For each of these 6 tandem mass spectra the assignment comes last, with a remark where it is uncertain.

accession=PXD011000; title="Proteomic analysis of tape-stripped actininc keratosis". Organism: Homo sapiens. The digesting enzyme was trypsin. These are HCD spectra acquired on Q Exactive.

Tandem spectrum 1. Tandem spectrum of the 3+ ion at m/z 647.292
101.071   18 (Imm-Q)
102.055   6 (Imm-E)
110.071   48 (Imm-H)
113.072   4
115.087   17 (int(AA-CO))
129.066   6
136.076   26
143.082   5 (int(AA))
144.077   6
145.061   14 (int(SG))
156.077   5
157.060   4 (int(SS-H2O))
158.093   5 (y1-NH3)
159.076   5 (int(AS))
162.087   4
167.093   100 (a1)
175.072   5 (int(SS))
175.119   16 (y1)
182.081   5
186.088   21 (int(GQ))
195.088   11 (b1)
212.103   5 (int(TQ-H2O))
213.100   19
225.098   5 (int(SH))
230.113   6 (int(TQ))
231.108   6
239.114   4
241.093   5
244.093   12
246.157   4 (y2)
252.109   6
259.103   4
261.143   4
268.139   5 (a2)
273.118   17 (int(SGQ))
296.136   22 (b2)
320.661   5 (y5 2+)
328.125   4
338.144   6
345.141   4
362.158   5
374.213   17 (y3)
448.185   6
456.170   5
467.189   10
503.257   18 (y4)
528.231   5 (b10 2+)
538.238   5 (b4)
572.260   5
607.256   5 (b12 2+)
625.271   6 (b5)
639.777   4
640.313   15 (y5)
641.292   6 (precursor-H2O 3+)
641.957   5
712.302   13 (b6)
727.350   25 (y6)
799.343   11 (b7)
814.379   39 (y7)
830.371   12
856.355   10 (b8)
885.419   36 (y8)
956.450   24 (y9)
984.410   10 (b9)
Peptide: (cam)-HTQNSSSGQAASSHEQAR
Conf.: about even, 60%
Lower-ranked matches: H(cam)TQNSSSGQAASSHEQAR (less likely, 30%)
The doubt is over which residue is modified.
Protein match: Filaggrin (FLG, P20930) | Protein positions: 684-701 | Observed mass: 1938.854 Da

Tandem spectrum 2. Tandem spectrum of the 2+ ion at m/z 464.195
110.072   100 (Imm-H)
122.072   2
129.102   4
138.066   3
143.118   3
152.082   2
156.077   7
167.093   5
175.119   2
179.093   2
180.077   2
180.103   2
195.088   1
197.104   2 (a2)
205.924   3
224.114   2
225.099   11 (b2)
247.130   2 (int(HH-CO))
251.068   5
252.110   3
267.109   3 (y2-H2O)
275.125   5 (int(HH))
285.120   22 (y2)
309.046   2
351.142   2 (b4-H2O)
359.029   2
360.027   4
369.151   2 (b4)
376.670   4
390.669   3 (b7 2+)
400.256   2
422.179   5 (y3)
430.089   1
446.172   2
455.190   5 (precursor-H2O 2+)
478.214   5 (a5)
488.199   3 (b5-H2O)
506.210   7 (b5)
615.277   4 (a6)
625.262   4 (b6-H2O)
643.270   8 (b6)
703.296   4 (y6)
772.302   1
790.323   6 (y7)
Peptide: HSGSHHHE
Conf.: almost certain, 99%
Chemical formula: C37H50N16O13 | Share of listed intensity explained: 76% | Bond coverage: 6 of 7 | Protein match: Filaggrin (FLG, P20930) | Protein positions: 2205-2212 | Observed mass: 926.375 Da | Order not fixed by the main ion series: G3-S4

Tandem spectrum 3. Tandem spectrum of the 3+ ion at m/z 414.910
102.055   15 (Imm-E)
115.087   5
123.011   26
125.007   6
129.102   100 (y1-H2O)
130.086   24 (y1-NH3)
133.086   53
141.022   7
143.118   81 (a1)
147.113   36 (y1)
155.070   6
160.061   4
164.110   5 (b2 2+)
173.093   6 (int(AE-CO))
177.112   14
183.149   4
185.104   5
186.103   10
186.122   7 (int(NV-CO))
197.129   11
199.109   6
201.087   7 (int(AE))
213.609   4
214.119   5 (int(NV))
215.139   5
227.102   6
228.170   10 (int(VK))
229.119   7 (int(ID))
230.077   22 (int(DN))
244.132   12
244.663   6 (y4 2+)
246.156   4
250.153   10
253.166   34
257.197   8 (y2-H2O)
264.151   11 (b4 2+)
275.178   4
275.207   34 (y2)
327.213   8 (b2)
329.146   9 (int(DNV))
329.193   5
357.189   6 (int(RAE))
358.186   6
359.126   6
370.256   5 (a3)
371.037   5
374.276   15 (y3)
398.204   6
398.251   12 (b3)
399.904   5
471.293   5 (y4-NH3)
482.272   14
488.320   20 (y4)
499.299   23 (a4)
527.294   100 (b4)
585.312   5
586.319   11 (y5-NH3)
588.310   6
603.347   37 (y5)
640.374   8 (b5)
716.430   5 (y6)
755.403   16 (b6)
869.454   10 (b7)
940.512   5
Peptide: (cam)-LRAEIDNVKK
Conf.: more likely than not, 70%
Lower-ranked matches: something else (less likely, 30%)
Observed mass: 1241.708 Da

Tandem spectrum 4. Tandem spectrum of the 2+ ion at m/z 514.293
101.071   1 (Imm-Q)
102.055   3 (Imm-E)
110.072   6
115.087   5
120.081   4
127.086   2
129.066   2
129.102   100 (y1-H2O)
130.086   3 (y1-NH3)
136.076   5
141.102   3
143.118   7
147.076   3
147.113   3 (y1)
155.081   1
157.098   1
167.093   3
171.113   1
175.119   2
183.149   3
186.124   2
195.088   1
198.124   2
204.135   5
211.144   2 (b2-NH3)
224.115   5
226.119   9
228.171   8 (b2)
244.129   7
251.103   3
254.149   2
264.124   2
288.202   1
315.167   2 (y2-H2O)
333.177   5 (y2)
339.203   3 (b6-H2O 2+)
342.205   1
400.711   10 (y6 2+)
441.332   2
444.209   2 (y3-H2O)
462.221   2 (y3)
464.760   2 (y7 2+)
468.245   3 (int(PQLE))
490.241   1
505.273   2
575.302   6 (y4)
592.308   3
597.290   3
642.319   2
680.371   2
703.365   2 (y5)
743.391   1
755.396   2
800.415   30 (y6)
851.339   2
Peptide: VKPQLEE(cam)K
Conf.: more likely than not, 75%
Lower-ranked matches: something else (less likely, 25%)
Observed mass: 1026.571 Da

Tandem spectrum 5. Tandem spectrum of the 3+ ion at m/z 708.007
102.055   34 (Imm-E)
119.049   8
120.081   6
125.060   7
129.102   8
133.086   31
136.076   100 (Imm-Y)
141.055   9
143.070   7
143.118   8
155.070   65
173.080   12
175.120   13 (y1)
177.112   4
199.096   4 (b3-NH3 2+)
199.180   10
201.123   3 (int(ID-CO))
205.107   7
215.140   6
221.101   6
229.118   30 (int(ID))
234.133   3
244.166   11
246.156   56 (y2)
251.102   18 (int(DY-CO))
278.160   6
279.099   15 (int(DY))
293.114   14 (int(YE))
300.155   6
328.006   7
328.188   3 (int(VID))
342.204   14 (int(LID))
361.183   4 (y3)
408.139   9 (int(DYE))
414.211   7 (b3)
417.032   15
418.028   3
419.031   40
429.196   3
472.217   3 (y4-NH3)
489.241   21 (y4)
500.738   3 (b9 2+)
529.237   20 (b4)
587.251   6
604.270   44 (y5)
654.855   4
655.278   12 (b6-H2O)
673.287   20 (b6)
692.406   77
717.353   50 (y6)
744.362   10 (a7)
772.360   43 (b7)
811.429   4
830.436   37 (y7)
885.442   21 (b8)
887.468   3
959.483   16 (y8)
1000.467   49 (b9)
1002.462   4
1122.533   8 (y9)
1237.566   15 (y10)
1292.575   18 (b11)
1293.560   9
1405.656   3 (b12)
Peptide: (cam)-RAEDGSVIDYELIDQDAR
Conf.: about even, 55%
Lower-ranked matches: RAE(cam)DGSVIDYELIDQDAR (less likely, 10%); something else (less likely, 35%)
The doubt is over which residue is modified.
Observed mass: 2120.999 Da

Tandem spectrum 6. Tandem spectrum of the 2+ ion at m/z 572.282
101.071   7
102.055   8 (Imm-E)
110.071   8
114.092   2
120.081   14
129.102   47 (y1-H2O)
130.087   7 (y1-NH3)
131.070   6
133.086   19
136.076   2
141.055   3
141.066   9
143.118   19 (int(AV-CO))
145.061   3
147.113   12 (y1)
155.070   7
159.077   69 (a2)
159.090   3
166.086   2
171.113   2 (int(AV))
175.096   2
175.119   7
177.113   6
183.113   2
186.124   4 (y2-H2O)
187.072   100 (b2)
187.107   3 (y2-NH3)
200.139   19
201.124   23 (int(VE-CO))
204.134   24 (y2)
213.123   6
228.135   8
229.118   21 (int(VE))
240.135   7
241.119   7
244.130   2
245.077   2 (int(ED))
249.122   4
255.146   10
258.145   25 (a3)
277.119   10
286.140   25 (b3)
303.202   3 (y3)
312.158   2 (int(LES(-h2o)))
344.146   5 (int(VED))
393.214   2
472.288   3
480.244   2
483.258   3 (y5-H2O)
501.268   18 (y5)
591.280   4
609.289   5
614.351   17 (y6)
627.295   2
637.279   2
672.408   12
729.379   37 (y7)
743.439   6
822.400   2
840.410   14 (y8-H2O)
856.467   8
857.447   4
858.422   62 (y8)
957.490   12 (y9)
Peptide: DAVEDLES(-h2o)VGK
Conf.: about even, 55%
Lower-ranked matches: DAVEDLE(-h2o)SVGK (less likely, 35%)
The doubt is over which residue is modified.
Protein match: Dermcidin (DCD, P81605) | Protein positions: 86-96 | Observed mass: 1142.549 Da